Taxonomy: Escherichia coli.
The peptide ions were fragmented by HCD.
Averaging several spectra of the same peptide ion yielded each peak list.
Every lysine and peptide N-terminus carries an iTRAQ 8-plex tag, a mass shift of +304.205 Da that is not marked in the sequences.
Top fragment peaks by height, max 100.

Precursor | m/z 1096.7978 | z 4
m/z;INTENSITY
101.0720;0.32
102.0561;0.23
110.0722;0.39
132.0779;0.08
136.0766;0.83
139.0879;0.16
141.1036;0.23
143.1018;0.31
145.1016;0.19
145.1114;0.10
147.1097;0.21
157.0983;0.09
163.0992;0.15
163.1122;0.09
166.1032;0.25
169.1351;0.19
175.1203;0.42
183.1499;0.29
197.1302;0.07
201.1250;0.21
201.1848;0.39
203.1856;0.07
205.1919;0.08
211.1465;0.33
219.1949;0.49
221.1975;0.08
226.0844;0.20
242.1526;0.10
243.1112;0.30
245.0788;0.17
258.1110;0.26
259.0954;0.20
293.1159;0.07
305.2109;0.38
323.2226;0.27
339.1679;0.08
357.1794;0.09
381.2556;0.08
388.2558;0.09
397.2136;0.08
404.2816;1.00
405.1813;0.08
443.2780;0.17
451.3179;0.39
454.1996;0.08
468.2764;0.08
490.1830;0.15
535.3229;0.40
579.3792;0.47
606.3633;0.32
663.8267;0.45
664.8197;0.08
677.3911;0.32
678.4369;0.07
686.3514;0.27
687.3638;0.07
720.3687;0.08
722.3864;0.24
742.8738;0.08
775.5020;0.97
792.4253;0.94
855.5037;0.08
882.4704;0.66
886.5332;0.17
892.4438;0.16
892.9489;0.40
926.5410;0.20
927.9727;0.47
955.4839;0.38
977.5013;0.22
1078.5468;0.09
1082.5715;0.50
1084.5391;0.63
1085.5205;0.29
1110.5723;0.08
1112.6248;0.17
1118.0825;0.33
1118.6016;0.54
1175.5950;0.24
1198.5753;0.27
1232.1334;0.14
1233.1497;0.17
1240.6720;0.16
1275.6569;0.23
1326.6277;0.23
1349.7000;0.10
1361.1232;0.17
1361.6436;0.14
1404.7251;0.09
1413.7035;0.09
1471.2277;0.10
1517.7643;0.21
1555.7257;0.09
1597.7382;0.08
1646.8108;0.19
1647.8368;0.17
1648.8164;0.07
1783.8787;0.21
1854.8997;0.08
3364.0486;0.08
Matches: {"YSMPVPMM(ox)NIINGGEHADNNVDIQEFMIQPVGAK": 0.40, "YSMPVPMMNIINGGEHADNNVDIQEFM(ox)IQPVGAK": 0.15, "YSMPVPM(ox)MNIINGGEHADNNVDIQEFMIQPVGAK": 0.05, "none of these": 0.40}
Positional isomers that this scan does not fully resolve.
Fragment matches for the leading candidate: immonium Q = 101.0720; immonium E = 102.0561; immonium H = 110.0722; immonium Y = 136.0766; whole tag = 305.2109; y(5)(2+) = 388.2558; y(1) = 451.3179; b(1) = 468.2764; y(3) = 579.3792; y(4) = 678.4369; b(3) = 686.3514; b(3) 13C = 687.3638; y(5) = 775.5020; b(5) = 882.4704; y(6)-17 = 886.5332; a(7) = 1082.5715; b(7) = 1110.5723